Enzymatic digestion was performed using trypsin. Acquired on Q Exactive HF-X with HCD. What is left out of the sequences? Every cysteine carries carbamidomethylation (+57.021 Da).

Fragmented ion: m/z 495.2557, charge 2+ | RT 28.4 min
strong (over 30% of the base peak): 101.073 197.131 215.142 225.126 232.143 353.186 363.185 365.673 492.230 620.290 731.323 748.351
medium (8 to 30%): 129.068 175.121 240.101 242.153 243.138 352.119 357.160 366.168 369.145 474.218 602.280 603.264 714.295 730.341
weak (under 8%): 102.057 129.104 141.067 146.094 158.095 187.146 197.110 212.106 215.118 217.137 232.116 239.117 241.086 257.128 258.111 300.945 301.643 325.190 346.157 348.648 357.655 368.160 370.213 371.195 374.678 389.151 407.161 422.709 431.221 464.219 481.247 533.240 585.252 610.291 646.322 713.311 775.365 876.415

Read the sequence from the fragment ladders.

The precursor at m/z 495.2557 with charge 2+ has a neutral mass of 988.497 Da.

Here is the y series, read from the C-terminus and starting from water plus a proton (19.018):
y1 175.121: +156.103 = R
y2 232.143: +57.022 = G
y3 363.185: +131.042 = M
y4 492.230: +129.045 = E
y5 620.290: +128.060 = Q
y6 748.351: +128.061 = Q
MH+ exceeds the last y ion by 241.15, corresponding to a mass that would fit L/I + Q

From a start of one proton (1.007), the b ions read from the N-terminal end:
b2 242.153: +241.146 = a mass that would fit L/I + Q
b3 370.213: +128.060 = Q

Together the steps give [241.146]QQEMGR, with each open stretch written as its mass.

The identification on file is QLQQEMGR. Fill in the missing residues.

QL accounts for the 241.146 gap (calc. 241.143).
The whole peptide comes to 988.476 Da, against 988.497 measured.

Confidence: fairly confident
Assignments: 101.073 (a1), 102.057 (immonium E), 158.095 (y1-NH3), 175.121 (y1), 215.118 (y2-NH3), 225.126 (b2-NH3), 232.143 (y2), 240.101 (internal QE-H2O), 242.153 (b2), 257.128 (internal QQ), 258.111 (internal QE), 301.643 (y5-H2O++), 346.157 (y3-NH3), 353.186 (b3-NH3), 363.185 (y3), 365.673 (y6-H2O++), 366.168 (y6-NH3++), 370.213 (b3), 374.678 (y6++), 422.709 (y7-NH3++), 431.221 (y7++), 474.218 (y4-H2O), 481.247 (b4-NH3), 492.230 (y4), 602.280 (y5-H2O), 603.264 (y5-NH3), 610.291 (b5-NH3), 620.290 (y5), 730.341 (y6-H2O), 731.323 (y6-NH3), 748.351 (y6)